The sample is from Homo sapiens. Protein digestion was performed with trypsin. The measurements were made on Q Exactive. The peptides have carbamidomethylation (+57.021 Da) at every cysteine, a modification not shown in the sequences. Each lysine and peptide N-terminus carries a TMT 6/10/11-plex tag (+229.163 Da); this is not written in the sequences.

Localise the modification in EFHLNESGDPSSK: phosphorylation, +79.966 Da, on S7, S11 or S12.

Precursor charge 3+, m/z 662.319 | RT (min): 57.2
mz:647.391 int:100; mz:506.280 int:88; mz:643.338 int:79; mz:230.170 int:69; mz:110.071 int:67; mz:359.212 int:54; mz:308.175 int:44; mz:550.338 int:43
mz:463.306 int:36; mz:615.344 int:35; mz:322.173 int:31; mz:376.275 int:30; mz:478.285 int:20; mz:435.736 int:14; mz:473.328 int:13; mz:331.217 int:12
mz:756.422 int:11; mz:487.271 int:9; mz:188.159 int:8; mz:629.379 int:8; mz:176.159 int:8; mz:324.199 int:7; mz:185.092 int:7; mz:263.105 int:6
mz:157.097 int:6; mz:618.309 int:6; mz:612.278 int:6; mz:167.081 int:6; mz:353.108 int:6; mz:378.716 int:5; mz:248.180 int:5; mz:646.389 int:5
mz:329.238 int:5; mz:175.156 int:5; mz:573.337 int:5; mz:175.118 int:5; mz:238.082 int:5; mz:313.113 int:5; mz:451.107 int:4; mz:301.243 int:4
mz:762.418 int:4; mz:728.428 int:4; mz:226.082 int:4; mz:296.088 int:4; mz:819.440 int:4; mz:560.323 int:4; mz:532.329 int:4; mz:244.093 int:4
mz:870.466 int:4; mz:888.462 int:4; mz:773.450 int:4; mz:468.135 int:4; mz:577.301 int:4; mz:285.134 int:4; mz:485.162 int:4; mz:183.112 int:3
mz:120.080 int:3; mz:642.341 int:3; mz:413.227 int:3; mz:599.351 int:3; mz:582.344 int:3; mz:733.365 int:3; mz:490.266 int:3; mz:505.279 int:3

S7 fits y4++ at 324.199, y3 at 550.338 and y4 at 647.391; the alternative, S11, fails to. y2 at 463.306, y3 at 550.338 and y4 at 647.391 can be matched with the modification on S7, but not with it on S12. It sits on S7: EFHLNES[Phospho]GDPSSK.

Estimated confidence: very strong
Peak labels:
647.391 y4
506.280 b2
643.338 b3
230.170 intact tag
110.071 Imm-H
359.212 b1
550.338 y3
463.306 y2
615.344 a3
322.173 b3++
376.275 y1
478.285 a2
435.736 b5++
331.217 a1
756.422 b4
629.379 y4-H2O
324.199 y4++
185.092 int(PS)
157.097 int(PS-CO)
167.081 int(PS-H2O)
378.716 b4++
762.418 y5
728.428 a4
226.082 int(NE-H2O)
819.440 y6
532.329 y3-H2O
244.093 int(NE)
870.466 b5
888.462 y7-H3PO4
285.134 int(FH)
120.080 Imm-F